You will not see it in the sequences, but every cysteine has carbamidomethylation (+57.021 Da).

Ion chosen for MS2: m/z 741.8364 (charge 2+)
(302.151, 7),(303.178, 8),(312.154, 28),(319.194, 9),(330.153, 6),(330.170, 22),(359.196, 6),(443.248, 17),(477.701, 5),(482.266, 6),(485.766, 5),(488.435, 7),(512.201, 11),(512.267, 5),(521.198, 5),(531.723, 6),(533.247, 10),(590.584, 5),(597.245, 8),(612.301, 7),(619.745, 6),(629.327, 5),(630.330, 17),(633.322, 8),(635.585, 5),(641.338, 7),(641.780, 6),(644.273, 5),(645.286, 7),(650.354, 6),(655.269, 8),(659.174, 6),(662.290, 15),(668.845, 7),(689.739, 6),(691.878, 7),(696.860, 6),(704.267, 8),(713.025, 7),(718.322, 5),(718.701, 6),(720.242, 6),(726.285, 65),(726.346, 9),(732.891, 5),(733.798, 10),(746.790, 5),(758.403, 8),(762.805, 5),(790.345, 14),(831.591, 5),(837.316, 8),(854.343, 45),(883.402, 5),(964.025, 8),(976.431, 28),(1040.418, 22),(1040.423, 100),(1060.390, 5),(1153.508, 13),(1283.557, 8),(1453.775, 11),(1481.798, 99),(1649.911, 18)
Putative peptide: VTEIWQEM(ox)M(ox)QR, probability 0.99
Chemical formula: C62H99N17O21S2
Monoisotopic mass: 1481.6643 Da
Precursor mass error: -4.1 ppm
Intensity explained: 45%
Cleavages seen: 7 of 10
Source protein: Superoxide dismutase [Cu-Zn] (SOD3, A0AAA9TFG3)
Measured neutral mass: 1481.658 Da
Identified fragments: 303.18: y2, 312.15: b3-H2O, 443.25: b4, 512.20: y7-NH3 2+, 533.25: y4-CH4SO, 597.25: y4, 629.33: b5, 641.78: y9 2+, 662.29: y5-CH4SO, 726.29: y5, 790.35: y6-CH4SO, 837.32: y6-NH3, 854.34: y6, 976.43: y7-CH4SO, 1040.42: y7, 1153.51: y8

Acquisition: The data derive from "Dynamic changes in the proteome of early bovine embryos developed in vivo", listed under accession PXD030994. Sample: Bos taurus. The sample: strain: Holstein (donor dams); material: pooled embryos; setting: developed in vivo; time: 8-12 cell stage. Proteins were subjected to digestion with trypsin. The instrument used was timsTOF Pro.